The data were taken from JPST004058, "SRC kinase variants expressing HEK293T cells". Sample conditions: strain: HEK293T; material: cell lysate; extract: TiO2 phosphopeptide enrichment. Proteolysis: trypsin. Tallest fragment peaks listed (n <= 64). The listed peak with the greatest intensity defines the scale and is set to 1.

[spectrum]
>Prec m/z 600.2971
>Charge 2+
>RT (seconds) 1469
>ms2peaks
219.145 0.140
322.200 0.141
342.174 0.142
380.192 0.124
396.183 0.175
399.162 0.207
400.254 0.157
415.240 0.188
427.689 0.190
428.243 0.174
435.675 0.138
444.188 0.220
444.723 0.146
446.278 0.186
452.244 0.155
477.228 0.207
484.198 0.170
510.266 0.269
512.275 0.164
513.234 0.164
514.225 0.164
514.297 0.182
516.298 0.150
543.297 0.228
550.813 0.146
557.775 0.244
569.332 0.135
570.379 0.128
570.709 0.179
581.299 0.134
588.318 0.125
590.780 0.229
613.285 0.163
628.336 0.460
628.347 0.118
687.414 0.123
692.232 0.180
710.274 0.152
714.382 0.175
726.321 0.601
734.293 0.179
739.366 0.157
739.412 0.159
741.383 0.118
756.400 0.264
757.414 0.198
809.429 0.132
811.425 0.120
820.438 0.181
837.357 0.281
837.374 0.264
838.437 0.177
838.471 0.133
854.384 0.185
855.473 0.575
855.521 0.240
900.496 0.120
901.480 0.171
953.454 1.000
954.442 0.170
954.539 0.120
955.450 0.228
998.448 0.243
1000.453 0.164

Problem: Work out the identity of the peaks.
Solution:
y6	726.321
y7(2+) +Q	427.689
y8 +V	953.454
y8(2+)	477.228
b5	588.318
b7 +VS(+79.97)	854.384
y5-H3PO4	514.297
y6-H3PO4	628.336
y8-H3PO4	855.473
y8-H3PO4(2+)	428.243
y9-H3PO4	954.539
b7-H3PO4	756.400
b7-NH3	837.357

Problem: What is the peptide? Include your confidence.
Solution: FVVQNVS(+79.97)AQK, probability 0.99